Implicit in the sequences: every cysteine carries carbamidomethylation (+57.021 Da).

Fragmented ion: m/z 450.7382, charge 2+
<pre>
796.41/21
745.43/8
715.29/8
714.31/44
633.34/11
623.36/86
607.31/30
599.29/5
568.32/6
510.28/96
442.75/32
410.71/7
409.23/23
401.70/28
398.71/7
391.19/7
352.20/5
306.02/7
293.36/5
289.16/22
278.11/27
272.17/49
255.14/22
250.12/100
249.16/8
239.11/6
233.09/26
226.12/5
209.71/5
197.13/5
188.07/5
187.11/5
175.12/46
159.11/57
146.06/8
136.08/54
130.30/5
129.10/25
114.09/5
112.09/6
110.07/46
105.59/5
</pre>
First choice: NYITHPR, 99%
Formula: C40H61N13O11; Monoisotopic mass: 899.4613 Da; Precursor mass error: +0.6 ppm; Bonds covered: 5 of 6; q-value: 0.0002; Taxon: Homo sapiens; Neutral mass: 899.462 Da; Residues the ladder does not order: N1-Y2
What each peak is: a2 = 250.12, y4 = 510.28, y5 = 623.36, Imm-Y = 136.08, y2 = 272.17, y1 = 175.12, Imm-H = 110.07, b2 = 278.11, y3 = 409.23, y2-17 = 255.14, b3 = 391.19, int(TH) = 239.11, Imm-R-17 = 112.09, int(ITH) = 352.20

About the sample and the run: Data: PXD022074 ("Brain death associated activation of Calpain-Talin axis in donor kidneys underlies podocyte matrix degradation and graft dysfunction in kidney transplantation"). The sample was prepared from Homo sapiens. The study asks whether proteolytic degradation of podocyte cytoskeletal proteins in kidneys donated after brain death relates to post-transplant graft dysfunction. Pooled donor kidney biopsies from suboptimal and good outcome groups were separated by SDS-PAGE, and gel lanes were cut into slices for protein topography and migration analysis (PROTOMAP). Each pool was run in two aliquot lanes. Sample conditions: run type: fraction series; material: kidney cortex biopsy, pooled; fraction: gel slice 13. Enzyme: trypsin. The instrument was Q Exactive HF.